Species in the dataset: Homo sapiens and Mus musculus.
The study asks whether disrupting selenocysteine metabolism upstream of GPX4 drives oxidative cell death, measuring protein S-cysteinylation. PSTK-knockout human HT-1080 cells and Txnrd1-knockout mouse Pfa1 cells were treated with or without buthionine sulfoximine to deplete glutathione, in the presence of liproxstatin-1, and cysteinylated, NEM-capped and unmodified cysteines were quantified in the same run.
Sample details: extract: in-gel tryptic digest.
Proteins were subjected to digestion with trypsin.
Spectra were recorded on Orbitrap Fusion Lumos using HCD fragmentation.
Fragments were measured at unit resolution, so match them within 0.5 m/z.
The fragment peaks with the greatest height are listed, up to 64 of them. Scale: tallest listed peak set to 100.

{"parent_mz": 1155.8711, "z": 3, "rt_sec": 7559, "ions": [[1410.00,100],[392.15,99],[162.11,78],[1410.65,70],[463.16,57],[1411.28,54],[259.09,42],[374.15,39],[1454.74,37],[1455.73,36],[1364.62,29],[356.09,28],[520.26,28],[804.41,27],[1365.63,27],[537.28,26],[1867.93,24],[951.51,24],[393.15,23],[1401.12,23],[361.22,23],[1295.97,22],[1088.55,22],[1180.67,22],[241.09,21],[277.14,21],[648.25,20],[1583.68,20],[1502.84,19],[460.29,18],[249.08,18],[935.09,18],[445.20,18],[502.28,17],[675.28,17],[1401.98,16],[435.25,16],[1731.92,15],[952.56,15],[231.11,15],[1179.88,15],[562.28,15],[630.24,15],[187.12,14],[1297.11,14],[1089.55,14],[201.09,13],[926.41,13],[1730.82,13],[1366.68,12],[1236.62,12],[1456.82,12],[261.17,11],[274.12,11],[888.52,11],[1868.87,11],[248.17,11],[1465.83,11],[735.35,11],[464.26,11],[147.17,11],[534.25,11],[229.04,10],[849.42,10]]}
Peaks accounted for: y1 +K at 147.17; y2 +T at 248.17; y3 +L at 361.22; y4 +V at 460.29; y7 +TNE at 804.41; y8 +F at 951.51; y12 at 1454.74; y13 +E at 1583.68; y14 +F at 1730.82; y15 +H at 1867.93; y21++ at 1295.97; y23++ +PM at 1410.00; b2 +[Acetyl]-FS at 277.14; b3 +D at 392.15; b4 +A at 463.16; b5 +G at 520.26; b6 +Q at 648.25; b2-H2O at 259.09; b3-H2O at 374.15; b4-H2O at 445.20; b5-H2O at 502.28; b6-H2O at 630.24; a1 at 162.11; a2 at 249.08; y2-NH3 or y4++ at 231.11; y23-NH3++ or y23-H2O++ at 1401.12; b3 13C at 393.15; b4 13C at 464.26; y8 13C at 952.56; y12 13C at 1455.73; y14 13C at 1731.92; y15 13C at 1868.87
Possible sequences:
1) [Acetyl]-FSDAGQPMSFVLEFHFEPNEYFTNEVLTK (fairly confident)
PTMs: acetylation on the N-terminus
Monoisotopic mass: 3464.5911 Da
Explained intensity: 61%
Protein: Nucleosome assembly protein 1-like 1 (NAP1L1, P55209)
Species: Homo sapiens
Order not fixed by the main ion series: F1-S2, P7-M8, S9-F14, P18-Y21, T23-E25